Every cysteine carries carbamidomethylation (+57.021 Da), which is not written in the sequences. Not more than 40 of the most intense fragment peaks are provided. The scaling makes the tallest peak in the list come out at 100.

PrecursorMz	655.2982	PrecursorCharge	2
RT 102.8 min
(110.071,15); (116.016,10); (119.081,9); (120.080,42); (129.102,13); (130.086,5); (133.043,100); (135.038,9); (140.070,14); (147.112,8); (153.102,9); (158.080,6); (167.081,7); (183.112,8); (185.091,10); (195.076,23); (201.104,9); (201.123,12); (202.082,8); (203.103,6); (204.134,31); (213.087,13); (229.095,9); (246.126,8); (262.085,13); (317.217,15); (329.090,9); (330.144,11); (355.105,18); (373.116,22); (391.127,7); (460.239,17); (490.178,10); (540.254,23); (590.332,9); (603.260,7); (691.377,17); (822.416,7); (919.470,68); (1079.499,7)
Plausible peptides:
#1 ETCPMTCILGK [99%]
Mods: only the fixed ones
Formula: C53H92N14O18S3
Error: -4.4 ppm
Matched intensity: 62%
Cleavages seen: 8 of 10
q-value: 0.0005
From protein: Protein polybromo-1 (PBRM1, Q86U86)
Species: Homo sapiens
Observed mass: 1308.582 Da
Fragment ions:
(110.071,15) <?>; (116.016,10) <?>; (119.081,9) <?>; (120.080,42) <?>; (129.102,13) <y1-H2O>; (130.086,5) <y1-NH3>; (133.043,100) <C(cam) immonium>; (135.038,9) <?>; (140.070,14) <?>; (147.112,8) <y1>; (153.102,9) <?>; (158.080,6) <?>; (167.081,7) <?>; (183.112,8) <?>; (185.091,10) <?>; (195.076,23) <?>; (201.104,9) <?>; (201.123,12) <?>; (202.082,8) <?>; (203.103,6) <a2>; (204.134,31) <y2>; (213.087,13) <b2-H2O>; (229.095,9) <?>; (246.126,8) <?>; (262.085,13) <?>; (317.217,15) <y3>; (329.090,9) <?>; (330.144,11) <internal PMT>; (355.105,18) <?>; (373.116,22) <b3-H2O>; (391.127,7) <b3>; (460.239,17) <y8++>; (490.178,10) <internal TCPM>; (540.254,23) <y9++>; (590.332,9) <y5>; (603.260,7) <internal PMTCI>; (691.377,17) <y6>; (822.416,7) <y7>; (919.470,68) <y8>; (1079.499,7) <y9>

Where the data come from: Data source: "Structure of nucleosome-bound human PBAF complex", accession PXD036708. Sample species: Homo sapiens. Sample details: strain: Expi293F; material: purified recombinant PBAF complex bound to acetylated nucleosome; treatment: DSS cross-linking with ADP-BeF3. Digested with trypsin. Peptides were fragmented with HCD and the spectra were recorded on Q Exactive.